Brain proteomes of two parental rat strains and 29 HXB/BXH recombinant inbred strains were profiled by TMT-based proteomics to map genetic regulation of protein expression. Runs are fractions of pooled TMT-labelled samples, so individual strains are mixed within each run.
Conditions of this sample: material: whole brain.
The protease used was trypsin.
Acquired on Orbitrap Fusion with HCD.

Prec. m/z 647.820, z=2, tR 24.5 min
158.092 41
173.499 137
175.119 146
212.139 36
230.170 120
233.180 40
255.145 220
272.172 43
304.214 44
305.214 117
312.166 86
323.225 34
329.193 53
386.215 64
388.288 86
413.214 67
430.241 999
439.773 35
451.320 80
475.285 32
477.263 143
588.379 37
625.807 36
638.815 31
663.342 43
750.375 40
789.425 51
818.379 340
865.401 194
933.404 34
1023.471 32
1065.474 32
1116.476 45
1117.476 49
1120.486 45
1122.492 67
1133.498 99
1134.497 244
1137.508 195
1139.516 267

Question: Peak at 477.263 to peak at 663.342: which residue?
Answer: The residue mass of tryptophan (W) is 186.079, which matches the gap of 186.079.

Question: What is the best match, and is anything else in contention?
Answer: {"(tmtpro)-GDWSDTGPR": "very high, 99%"}

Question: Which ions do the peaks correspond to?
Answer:
430.24 y4
818.38 y7
255.15 y2-17
865.40 b5
175.12 y1
477.26 b2
305.21 cleaved tag
312.17 y3-17
413.21 y4-17
329.19 y3
663.34 b3
272.17 y2
158.09 y1-17
750.38 b4
933.40 y8
1023.47 b7
638.82 p-18(2+)

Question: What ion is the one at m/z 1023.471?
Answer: The peak at m/z 1023.471 is assigned to b7, which represents the first 7 residues (GDWSDTG), charge 1+.

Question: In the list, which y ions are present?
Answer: y1, y2, y3, y4, y7 and y8.

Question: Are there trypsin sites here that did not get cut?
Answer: None present.